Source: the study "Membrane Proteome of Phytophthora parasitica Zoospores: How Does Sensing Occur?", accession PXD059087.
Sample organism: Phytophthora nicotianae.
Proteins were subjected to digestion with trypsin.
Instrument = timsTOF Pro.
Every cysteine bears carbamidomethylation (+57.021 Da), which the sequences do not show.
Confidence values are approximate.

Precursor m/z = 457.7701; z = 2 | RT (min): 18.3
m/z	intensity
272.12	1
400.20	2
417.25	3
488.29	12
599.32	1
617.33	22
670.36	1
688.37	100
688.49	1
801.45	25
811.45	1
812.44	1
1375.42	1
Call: LLAEAIER
Confidence: secure
Mods: none | Mass error: +2.6 ppm | Cleavages seen: 5 of 7 | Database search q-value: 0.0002 | Precursor neutral mass: 913.526 Da | Order taken from the database: I6-R8
What each peak is:
272.12	1	internal AEA
400.20	2	?
417.25	3	y(3)
488.29	12	y(4)
599.32	1	y(5)-H2O
617.33	22	y(5)
670.36	1	y(6)-H2O
688.37	100	y(6)
688.49	1	?
801.45	25	y(7)
811.45	1	?
812.44	1	?
1375.42	1	?